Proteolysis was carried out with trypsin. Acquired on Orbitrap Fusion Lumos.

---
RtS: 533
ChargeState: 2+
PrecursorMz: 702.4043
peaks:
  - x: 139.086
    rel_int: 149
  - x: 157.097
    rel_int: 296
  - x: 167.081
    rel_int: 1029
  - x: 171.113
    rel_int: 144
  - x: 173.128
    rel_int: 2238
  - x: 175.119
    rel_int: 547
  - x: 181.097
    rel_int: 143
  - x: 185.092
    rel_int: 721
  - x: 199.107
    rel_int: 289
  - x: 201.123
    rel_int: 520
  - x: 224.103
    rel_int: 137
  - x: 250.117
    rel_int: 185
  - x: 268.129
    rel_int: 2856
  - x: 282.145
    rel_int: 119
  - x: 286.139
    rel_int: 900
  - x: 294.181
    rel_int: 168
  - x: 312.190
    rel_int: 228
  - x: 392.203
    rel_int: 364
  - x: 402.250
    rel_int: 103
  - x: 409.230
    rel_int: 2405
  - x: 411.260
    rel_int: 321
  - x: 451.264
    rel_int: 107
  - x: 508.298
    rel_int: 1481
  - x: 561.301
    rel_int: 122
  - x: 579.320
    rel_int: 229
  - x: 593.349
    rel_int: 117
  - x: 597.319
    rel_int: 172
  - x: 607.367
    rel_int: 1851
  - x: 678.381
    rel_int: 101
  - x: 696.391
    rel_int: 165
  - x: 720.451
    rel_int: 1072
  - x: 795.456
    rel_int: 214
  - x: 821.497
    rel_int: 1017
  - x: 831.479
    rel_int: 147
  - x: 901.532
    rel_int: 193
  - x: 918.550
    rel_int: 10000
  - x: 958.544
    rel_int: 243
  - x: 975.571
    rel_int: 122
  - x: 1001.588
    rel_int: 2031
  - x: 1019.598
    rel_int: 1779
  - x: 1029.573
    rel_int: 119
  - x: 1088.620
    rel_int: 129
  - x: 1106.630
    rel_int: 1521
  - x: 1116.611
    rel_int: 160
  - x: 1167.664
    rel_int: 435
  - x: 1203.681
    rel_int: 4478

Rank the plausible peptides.
TVPSTPTLVVPHR
Conf.: 0.99
Also possible: none

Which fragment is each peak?
175.12 y1+, 409.23 y3+, 508.30 y4+, 607.37 y5+, 720.45 y6+, 821.50 y7+, 918.55 y8+, 1019.60 y9+, 1106.63 y10+, 1203.68 y11+, 201.12 b2+, 392.20 y3-NH3+, 402.25 y7-H2O++, 901.53 y8-NH3+, 451.26 y8-NH3++, 1001.59 y9-H2O+, 1088.62 y10-H2O+, 173.13 a2+, 157.10 int PS-CO, 167.08 int PS-H2O, 171.11 int TP-CO, 181.10 int TP-H2O, 185.09 int PS, 199.11 int TP, 268.13 int PST-H2O, 286.14 int PST, 294.18 int PTL-H2O, 312.19 int PTL, 411.26 int PTLV, 597.32 int PSTPTL

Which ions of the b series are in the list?
b2.

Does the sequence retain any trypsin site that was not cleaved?
No missed sites.